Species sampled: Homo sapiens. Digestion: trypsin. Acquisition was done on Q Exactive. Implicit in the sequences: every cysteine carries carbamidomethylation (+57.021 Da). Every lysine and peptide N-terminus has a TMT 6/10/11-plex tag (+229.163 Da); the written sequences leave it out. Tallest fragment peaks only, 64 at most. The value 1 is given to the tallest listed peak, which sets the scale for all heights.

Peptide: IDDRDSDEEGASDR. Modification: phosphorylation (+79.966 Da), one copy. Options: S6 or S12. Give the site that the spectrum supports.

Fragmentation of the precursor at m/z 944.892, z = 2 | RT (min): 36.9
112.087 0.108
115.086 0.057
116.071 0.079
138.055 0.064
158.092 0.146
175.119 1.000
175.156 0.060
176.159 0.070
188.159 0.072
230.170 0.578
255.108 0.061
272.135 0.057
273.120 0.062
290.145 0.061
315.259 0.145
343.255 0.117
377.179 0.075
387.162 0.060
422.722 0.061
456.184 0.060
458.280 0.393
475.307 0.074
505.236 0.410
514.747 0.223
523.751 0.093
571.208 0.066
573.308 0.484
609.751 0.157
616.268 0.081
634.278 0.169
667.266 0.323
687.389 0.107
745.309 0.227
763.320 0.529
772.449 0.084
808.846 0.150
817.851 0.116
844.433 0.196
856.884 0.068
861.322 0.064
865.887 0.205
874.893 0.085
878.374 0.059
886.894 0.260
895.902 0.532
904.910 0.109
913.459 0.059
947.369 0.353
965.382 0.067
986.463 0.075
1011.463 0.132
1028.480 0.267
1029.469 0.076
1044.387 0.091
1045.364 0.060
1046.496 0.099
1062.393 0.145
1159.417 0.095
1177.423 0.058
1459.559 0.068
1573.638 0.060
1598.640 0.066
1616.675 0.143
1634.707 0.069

A modification at S6 accounts for y_5 at 505.236, y_6 at 634.278 and y_7 at 763.320, whereas one at S12 does not. The location is S6: IDDRDS[Phospho]DEEGASDR.

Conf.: 99%
Peak labels: y_1 = 175.119; y_2 = 290.145; y_3 = 377.179; y_5 = 505.236; y_6 = 634.278; y_7 = 763.320; b_1 = 343.255; b_2 = 458.280; b_3 = 573.308; b_5 = 844.433; y_1-NH3 = 158.092; y_2-H2O = 272.135; y_2-NH3 = 273.120; y_6-H2O = 616.268; y_7-H2O = 745.309; y_8-NH3 = 861.322; y_9-H3PO4 = 947.369; y_10-H3PO4 = 1062.393; y_11-H3PO4++ = 609.751; y_12-H3PO4++ = 667.266; b_6-H3PO4 = 913.459; b_7-H3PO4 = 1028.480; b_7-H3PO4++ = 514.747; b_13-H3PO4 = 1616.675; b_13-H3PO4++ = 808.846; a_1 = 315.259; precursor-H3PO4++ = 895.902; internal DDR = 387.162; immonium R-NH3 = 112.087; tag ion = 230.170